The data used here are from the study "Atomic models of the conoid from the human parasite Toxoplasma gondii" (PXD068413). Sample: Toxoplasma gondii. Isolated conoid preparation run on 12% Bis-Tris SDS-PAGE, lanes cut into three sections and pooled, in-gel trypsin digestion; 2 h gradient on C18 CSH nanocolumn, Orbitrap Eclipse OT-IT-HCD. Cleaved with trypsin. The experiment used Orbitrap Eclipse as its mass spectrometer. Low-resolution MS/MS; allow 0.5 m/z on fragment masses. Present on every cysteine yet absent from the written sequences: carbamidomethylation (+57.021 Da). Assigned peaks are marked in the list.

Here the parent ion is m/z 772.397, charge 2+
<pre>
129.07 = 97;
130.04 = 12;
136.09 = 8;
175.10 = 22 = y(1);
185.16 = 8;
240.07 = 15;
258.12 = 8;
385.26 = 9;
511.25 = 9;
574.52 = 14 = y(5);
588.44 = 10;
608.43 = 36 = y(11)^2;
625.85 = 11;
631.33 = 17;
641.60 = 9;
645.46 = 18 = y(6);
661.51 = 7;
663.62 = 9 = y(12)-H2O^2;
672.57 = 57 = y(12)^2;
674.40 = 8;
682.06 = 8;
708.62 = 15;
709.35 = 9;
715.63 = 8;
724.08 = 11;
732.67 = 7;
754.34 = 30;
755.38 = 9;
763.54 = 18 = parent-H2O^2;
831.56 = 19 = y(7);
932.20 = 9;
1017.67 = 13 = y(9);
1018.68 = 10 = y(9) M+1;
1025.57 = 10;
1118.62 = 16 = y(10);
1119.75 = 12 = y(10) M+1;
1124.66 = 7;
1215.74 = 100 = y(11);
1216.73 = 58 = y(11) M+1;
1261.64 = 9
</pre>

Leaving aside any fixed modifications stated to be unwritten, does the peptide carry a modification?
No modification to report.

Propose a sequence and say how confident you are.
- AEKPTGEWASLAQR: secure, 99%

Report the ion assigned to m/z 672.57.
Peak at m/z 672.57, assigned y(12)^2: the last 12 residues (KPTGEWASLAQR), charge 2+.